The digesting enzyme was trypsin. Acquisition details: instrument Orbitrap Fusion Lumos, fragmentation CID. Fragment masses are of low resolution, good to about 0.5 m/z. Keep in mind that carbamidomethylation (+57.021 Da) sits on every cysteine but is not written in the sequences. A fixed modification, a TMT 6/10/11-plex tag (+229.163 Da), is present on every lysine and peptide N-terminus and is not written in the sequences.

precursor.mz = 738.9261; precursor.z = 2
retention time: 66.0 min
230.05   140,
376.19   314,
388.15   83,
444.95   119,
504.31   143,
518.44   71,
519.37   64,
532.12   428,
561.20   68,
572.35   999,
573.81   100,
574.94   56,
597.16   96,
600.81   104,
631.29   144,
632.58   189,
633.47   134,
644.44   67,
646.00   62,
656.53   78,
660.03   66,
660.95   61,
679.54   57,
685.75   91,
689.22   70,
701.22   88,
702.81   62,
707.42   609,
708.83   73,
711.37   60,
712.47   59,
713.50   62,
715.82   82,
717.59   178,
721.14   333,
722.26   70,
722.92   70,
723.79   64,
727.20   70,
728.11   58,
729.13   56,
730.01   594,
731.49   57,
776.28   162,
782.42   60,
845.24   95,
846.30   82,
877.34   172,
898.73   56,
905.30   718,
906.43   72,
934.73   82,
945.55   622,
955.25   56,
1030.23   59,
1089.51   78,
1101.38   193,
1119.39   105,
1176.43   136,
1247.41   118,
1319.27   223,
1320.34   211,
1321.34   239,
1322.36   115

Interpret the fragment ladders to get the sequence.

The precursor, m/z 738.9261 with charge state 2+, has neutral mass 1475.838 Da.

From a start of water plus a proton (19.018), the y ions read from the C-terminal end:
y1 376.19: +357.17 = K(+229.16)
y3 572.35: +196.16 = perhaps P + V (order unknown)
y4 701.22: +128.87 = E
y6 945.55: +244.33 = perhaps D + E, or F + P, or L/I + M, or M(+15.99) + P (order unknown)
y8 1089.51: +143.96 = perhaps G + S (order unknown)
y9 1176.43: +86.92 = S
Spacing between the final y ion and MH+: 300.41 = A with the terminal +229.16

b ladder as read from the N-terminus, with a proton (1.007) as the base:
b2 388.15: +387.14 = perhaps A + S, or G + T, after taking off the terminal +229.16 (order unknown)
b3 444.95: +56.80 = G
b4 532.12: +87.17 = S
b6 776.28: +244.16 = perhaps D + E, or F + P, or L/I + M, or M(+15.99) + P (order unknown)
b7 905.30: +129.02 = E
b9 1101.38: +196.08 = perhaps P + V (order unknown)
Gap between the last b ion and the whole peptide (MH+, less water): 357.45 = K(+229.16)

From these steps alone: ASGS[244.16 Da]E[196.08 Da]K.

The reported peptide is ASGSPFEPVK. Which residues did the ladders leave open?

The gap of 244.16 is PF, calculated 244.121.
The gap of 196.08 is PV, calculated 196.121.
The whole peptide comes to 1475.839 Da, against 1475.838 measured.

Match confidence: 0.99
Assigned peaks:
| m/z | ion |
|---|---|
| 376.19 | y1 |
| 388.15 | b2 |
| 444.95 | b3 |
| 504.31 | a4 |
| 532.12 | b4 |
| 572.35 | y3 |
| 701.22 | y4 |
| 730.01 | precursor-H2O++ |
| 776.28 | b6 |
| 877.34 | a7 |
| 905.30 | b7 |
| 906.43 | b7 13C |
| 945.55 | y6 |
| 1089.51 | y8 |
| 1101.38 | b9 |
| 1176.43 | y9 |